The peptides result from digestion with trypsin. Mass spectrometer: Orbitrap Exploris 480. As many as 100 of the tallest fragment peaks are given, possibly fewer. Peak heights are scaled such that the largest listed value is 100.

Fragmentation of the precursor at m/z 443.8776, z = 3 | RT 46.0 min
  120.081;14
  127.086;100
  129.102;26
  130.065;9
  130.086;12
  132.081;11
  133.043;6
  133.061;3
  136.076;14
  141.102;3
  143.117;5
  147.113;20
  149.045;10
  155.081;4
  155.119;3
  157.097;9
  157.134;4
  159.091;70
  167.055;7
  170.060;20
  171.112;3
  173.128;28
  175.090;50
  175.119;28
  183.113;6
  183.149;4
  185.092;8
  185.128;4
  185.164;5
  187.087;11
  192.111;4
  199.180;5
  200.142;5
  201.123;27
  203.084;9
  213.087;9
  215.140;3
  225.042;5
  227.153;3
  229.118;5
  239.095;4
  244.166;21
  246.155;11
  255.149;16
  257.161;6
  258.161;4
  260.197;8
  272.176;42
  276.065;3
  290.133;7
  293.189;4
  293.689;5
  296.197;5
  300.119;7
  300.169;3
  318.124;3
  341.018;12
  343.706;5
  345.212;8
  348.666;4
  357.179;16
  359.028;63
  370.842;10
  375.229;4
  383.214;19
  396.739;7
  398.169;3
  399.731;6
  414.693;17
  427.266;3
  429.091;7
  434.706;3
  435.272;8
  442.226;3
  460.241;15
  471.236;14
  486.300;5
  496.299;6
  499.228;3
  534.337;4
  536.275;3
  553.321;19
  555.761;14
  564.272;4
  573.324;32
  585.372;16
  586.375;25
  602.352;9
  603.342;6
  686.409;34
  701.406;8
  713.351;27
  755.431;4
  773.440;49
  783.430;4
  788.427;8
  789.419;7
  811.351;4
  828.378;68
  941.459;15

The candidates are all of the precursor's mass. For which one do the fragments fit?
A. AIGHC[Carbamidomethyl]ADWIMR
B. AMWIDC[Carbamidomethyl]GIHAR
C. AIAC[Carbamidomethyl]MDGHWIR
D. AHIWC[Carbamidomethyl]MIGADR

Final answer: B, AMWIDC[Carbamidomethyl]GIHAR. Matches (b and y ions) = 2 for A, 14 for B, 2 for C and 1 for D.

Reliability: 99%
Annotation: 133.043 [immonium C(cam)], 159.091 [immonium W], 175.090 [a2], 175.119 [y1], 192.111 [y3^2+], 203.084 [b2], 246.155 [y2], 348.666 [y6-NH3^2+], 357.179 [y6^2+], 383.214 [y3], 414.693 [y7^2+], 471.236 [y8^2+], 496.299 [y4], 553.321 [y5], 555.761 [y9-NH3^2+], 564.272 [y9^2+], 713.351 [y6], 811.351 [y7-NH3], 828.378 [y7], 941.459 [y8]